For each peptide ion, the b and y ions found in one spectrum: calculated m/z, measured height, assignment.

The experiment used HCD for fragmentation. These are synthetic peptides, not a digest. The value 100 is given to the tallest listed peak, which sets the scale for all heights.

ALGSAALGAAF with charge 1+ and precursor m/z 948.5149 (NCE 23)
242.150: 1.9 (b3)
308.160: 0.4 (y3)
329.182: 1.4 (b4)
365.182: 1.9 (y4)
400.219: 10.6 (b5)
471.256: 43.9 (b6)
478.266: 25.7 (y5)
549.303: 18.8 (y6)
584.340: 61.5 (b7)
620.340: 5.6 (y7)
641.362: 33.8 (b8)
707.372: 1.8 (y8)
712.399: 99.2 (b9)
764.394: 8.1 (y9)
783.436: 100.0 (b10)
877.478: 0.6 (y10)

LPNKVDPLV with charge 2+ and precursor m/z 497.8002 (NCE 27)
118.086: 12.9 (y1)
211.144: 13.0 (b2)
231.170: 4.4 (y2)
325.187: 4.7 (b3)
328.223: 14.7 (y3)
334.192: 2.9 (b6++)
382.719: 52.3 (b7++)
439.261: 52.8 (b8++)
441.258: 100.0 (y8++)
443.250: 2.0 (y4)
453.282: 3.1 (b4)
552.350: 3.5 (b5)
667.377: 27.4 (b6)
670.413: 1.9 (y6)
764.430: 21.1 (b7)
784.456: 20.1 (y7)
877.514: 22.0 (b8)
881.509: 25.6 (y8)

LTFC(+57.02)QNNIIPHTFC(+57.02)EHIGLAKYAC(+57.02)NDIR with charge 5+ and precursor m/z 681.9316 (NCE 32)
175.119: 18.1 (y1)
215.139: 27.9 (b2)
288.203: 100.0 (y2)
403.230: 1.4 (y3)
517.273: 3.8 (y4)
520.253: 4.4 (y8++)
522.238: 3.2 (b4)
555.772: 3.1 (y9++)
612.314: 2.0 (y10++)
640.824: 14.5 (y11++)
677.304: 11.5 (y5)
689.996: 3.4 (y17+++)
697.366: 8.0 (y12++)
709.336: 1.5 (b17+++)
728.344: 2.0 (b18+++)
735.682: 11.1 (y18+++)
748.341: 17.6 (y6)
764.340: 2.4 (b6)
765.896: 2.8 (y13++)
768.033: 30.4 (y19+++)
805.728: 7.4 (y20+++)
830.417: 2.4 (y14++)
878.383: 6.5 (b7)
910.433: 4.0 (y15++)
911.404: 20.1 (y7)
919.451: 2.6 (y23+++)
983.967: 7.5 (y16++)
991.467: 4.9 (b8)
1034.491: 15.2 (y17++)
1039.499: 8.1 (y8)
1064.504: 2.8 (y26+++)
1103.020: 3.4 (y18++)
1110.536: 7.1 (y9)
1151.546: 16.1 (y19++)
1208.089: 2.1 (y20++)
1280.642: 7.5 (y11)
1393.726: 2.4 (y12)

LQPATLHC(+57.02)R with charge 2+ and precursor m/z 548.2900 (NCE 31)
175.119: 1.5 (y1)
242.150: 23.5 (b2)
335.150: 2.6 (y2)
343.674: 1.9 (y5++)
379.192: 3.2 (y6++)
427.719: 64.5 (y7++)
472.209: 5.6 (y3)
585.293: 4.6 (y4)
686.340: 11.2 (y5)
757.377: 6.7 (y6)
854.430: 100.0 (y7)

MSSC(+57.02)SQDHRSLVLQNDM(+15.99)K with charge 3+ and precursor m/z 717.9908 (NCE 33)
147.113: 60.4 (y1)
219.080: 52.9 (b2)
294.148: 100.0 (y2)
409.175: 17.0 (y3)
523.218: 21.8 (y4)
545.214: 12.9 (b9++)
588.730: 20.1 (b10++)
645.272: 38.9 (b11++)
651.277: 15.3 (y5)
678.856: 38.9 (y11++)
694.806: 31.8 (b12++)
764.361: 39.6 (y6)
800.399: 13.3 (y13++)
815.377: 8.2 (b14++)
843.915: 21.5 (y14++)
863.429: 13.2 (y7)
923.930: 15.5 (y15++)
929.912: 22.0 (b16++)
967.446: 19.7 (y16++)
1010.962: 28.6 (y17++)
1063.545: 25.8 (y9)
1289.536: 8.7 (b11)

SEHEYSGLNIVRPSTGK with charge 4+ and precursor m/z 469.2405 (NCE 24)
147.113: 3.7 (y1)
323.188: 2.6 (y6++)
324.526: 5.7 (y9+++)
354.141: 3.0 (b3)
362.221: 2.8 (y10+++)
367.143: 3.1 (b6++)
372.722: 38.6 (y7++)
395.654: 2.7 (b7++)
410.238: 3.7 (y12+++)
429.264: 32.4 (y8++)
483.183: 8.4 (b4)
486.285: 100.0 (y9++)
489.267: 3.9 (y5)
509.217: 2.7 (b9++)
542.827: 10.0 (y10++)
571.338: 28.8 (y11++)
596.308: 2.9 (y16+++)
614.854: 12.5 (y12++)
645.368: 2.9 (y6)
646.247: 2.8 (b5)
733.279: 2.6 (b6)
744.436: 7.5 (y7)
790.300: 24.3 (b7)
903.384: 7.4 (b8)
1017.427: 4.2 (b9)

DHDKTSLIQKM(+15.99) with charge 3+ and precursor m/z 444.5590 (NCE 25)
166.053: 35.6 (y1)
211.607: 1.5 (y3++)
253.093: 45.2 (b2)
268.149: 21.3 (y4++)
294.148: 36.9 (y2)
299.135: 8.9 (b5++)
324.691: 8.3 (y5++)
342.651: 13.1 (b6++)
368.120: 11.9 (b3)
399.193: 31.8 (b7++)
418.731: 1.9 (y7++)
422.207: 68.6 (y3)
455.735: 15.6 (b8++)
482.778: 6.2 (y8++)
496.215: 18.9 (b4)
519.764: 8.4 (b9++)
535.291: 100.0 (y4)
540.292: 46.7 (y9++)
583.812: 17.3 (b10++)
597.263: 11.7 (b5)
608.821: 2.0 (y10++)
648.375: 17.5 (y5)
684.295: 11.2 (b6)
735.407: 13.5 (y6)
797.379: 23.6 (b7)
836.455: 4.2 (y7)
910.463: 8.1 (b8)
1038.521: 6.0 (b9)